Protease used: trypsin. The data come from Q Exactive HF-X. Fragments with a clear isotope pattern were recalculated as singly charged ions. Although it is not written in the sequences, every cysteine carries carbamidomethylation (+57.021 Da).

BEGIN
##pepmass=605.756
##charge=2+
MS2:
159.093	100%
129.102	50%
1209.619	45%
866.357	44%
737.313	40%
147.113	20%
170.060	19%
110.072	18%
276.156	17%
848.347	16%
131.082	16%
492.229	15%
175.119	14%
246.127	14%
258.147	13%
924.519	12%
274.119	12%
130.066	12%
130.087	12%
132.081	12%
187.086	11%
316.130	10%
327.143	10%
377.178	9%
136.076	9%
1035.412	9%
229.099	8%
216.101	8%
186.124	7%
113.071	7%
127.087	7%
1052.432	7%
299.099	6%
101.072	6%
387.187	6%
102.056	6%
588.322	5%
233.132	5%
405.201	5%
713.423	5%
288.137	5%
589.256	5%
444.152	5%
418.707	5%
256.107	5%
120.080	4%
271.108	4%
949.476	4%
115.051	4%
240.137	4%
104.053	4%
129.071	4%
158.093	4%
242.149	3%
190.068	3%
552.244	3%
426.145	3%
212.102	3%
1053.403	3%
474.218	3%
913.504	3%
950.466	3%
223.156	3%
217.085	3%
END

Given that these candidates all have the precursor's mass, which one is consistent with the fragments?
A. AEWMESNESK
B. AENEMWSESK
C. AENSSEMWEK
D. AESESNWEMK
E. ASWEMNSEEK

Answer: E, ASWEMNSEEK. A count of matched b and y ions gives 1 for A, 1 for B, 2 for C, 1 for D and 7 for E.

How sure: 99%
Peaks accounted for:
Imm-E	102.056
Imm-M	104.053
y1-H2O	129.102
y1-NH3	130.087
a2	131.082
y1	147.113
Imm-W	159.093
internal SW-H2O	256.107
y2-H2O	258.147
internal SW	274.119
y2	276.156
internal WE-CO	288.137
internal WE	316.130
b3-H2O	327.143
y3-H2O	387.187
y3	405.201
y4-H2O	474.218
y4	492.229
y5-NH3	589.256
y6	737.313
y7-H2O	848.347
y7	866.357
y8-NH3	1035.412
y8	1052.432